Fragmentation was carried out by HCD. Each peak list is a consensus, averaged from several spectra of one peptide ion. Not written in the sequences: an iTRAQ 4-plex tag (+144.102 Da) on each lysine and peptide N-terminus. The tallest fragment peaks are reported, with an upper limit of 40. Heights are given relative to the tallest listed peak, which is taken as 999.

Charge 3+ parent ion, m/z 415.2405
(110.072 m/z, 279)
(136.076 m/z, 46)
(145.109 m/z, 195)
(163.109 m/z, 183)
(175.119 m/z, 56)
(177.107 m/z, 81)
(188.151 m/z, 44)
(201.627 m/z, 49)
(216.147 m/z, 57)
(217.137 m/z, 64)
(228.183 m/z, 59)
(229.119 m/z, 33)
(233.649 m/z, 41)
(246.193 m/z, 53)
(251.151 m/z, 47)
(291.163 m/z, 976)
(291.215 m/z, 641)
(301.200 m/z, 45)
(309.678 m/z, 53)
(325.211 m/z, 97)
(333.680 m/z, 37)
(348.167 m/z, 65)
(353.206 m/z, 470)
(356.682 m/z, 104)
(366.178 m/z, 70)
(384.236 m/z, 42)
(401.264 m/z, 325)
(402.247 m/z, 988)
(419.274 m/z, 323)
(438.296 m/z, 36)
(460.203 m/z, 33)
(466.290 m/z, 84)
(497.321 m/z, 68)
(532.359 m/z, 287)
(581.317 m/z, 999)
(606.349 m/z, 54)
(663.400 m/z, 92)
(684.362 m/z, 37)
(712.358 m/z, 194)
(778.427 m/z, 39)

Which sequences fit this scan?
AHLDMLQK [0.99]

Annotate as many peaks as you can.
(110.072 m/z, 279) immonium H
(136.076 m/z, 46) ?
(145.109 m/z, 195) intact tag
(163.109 m/z, 183) ?
(175.119 m/z, 56) ?
(177.107 m/z, 81) b2++
(188.151 m/z, 44) a1
(201.627 m/z, 49) y2-NH3++
(216.147 m/z, 57) b1
(217.137 m/z, 64) ?
(228.183 m/z, 59) ?
(229.119 m/z, 33) internal-LD
(233.649 m/z, 41) b3++
(246.193 m/z, 53) ?
(251.151 m/z, 47) internal-HL
(291.163 m/z, 976) b4++
(291.215 m/z, 641) y1
(301.200 m/z, 45) ?
(309.678 m/z, 53) ?
(325.211 m/z, 97) a2
(333.680 m/z, 37) ?
(348.167 m/z, 65) ?
(353.206 m/z, 470) b2
(356.682 m/z, 104) b5++
(366.178 m/z, 70) internal-HLD
(384.236 m/z, 42) ?
(401.264 m/z, 325) y2-H2O
(402.247 m/z, 988) y2-NH3
(419.274 m/z, 323) y2
(438.296 m/z, 36) a3
(460.203 m/z, 33) ?
(466.290 m/z, 84) b3
(497.321 m/z, 68) ?
(532.359 m/z, 287) y3
(581.317 m/z, 999) b4
(606.349 m/z, 54) ?
(663.400 m/z, 92) y4
(684.362 m/z, 37) a5
(712.358 m/z, 194) b5
(778.427 m/z, 39) y5

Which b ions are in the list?
b1, b2, b3, b4 and b5.

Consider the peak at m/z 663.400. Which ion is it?
That's y4 at m/z 663.400, in other words the last 4 residues (MLQK), charge 1+.

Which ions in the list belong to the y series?
y1, y2, y3, y4 and y5.